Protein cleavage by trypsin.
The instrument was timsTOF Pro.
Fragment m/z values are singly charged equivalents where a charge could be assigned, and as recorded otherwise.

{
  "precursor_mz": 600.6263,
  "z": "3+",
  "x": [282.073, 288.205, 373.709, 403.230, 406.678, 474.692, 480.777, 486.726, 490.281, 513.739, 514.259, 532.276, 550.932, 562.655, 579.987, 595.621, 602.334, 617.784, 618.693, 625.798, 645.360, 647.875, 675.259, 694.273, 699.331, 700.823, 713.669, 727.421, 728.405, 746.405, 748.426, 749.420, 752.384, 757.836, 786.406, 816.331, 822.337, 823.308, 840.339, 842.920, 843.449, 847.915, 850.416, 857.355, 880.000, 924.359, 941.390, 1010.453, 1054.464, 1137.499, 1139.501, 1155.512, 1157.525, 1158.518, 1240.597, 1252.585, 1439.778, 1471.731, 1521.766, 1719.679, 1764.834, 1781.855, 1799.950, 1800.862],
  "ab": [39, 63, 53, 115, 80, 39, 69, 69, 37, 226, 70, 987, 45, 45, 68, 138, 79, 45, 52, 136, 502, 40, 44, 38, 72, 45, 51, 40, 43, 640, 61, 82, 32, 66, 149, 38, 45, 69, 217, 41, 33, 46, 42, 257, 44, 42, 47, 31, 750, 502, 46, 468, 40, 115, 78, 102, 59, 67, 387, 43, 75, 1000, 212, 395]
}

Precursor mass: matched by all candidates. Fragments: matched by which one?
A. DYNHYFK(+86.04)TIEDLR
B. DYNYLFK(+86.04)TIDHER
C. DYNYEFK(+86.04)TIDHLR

DYNHYFK(+86.04)TIEDLR, option A. The b and y ions that match come to 13 for A, 2 for B and 3 for C.

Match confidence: 0.90
Fragment assignments:
288.205  y2
373.709  y6++
403.230  y3
480.777  y7++
514.259  y4-H2O
532.276  y4
625.798  b9-H2O++
645.360  y5
675.259  b5-H2O
699.331  b10++
728.405  y6-H2O
746.405  y6
752.384  y11-H2O++
822.337  b6-H2O
823.308  b6-NH3
840.339  b6
842.920  y12++
1054.464  b7
1137.499  b8-H2O
1155.512  b8
1521.766  y11